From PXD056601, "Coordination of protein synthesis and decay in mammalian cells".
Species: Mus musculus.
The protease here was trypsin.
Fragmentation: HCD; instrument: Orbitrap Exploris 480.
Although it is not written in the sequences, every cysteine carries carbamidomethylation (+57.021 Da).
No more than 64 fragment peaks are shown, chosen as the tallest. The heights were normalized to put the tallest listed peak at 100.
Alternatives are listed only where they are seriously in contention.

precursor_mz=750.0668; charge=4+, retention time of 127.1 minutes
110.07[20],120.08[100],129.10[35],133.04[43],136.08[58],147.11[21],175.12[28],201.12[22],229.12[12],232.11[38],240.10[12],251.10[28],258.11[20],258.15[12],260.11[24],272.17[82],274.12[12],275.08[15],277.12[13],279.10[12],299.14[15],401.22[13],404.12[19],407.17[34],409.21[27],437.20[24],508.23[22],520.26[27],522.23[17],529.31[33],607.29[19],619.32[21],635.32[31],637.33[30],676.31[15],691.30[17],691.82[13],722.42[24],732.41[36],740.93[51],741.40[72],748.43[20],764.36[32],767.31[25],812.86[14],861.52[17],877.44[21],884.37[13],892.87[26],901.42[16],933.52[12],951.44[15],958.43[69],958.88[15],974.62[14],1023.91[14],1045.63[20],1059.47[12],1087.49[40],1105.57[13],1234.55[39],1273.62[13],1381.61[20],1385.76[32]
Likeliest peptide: CVFLSCIAMMCNEFFEGCPDKEPR [secure]
Chemical formula: C127H193N33O39S6
Calculated monoisotopic mass: 2996.2458 Da
Explained intensity: 54%
Cleavages seen: 18 of 23
Order taken from the database: C1-V2, I7-A8, N12-E13, P19-D20
Ion assignments: 175.12 y1 | 272.17 y2 | 401.22 y3 | 529.31 y4 | 741.40 y6 | 901.42 y7 | 958.43 y8 | 1087.49 y9 | 1234.55 y10 | 1381.61 y11 | 691.30 y11++ | 812.86 y13++ | 892.87 y14++ | 1023.91 y16++ | 260.11 b2 | 407.17 b3 | 520.26 b4 | 607.29 b5 | 767.31 b6 | 951.44 b8 | 884.37 y14-NH3++ | 133.04 a1 | 232.11 a2 | 201.12 int(LS) | 258.15 int(KE) | 274.12 int(CI) | 275.08 int(CN) | 277.12 int(EF) | 404.12 int(CNE) | 120.08 immonium F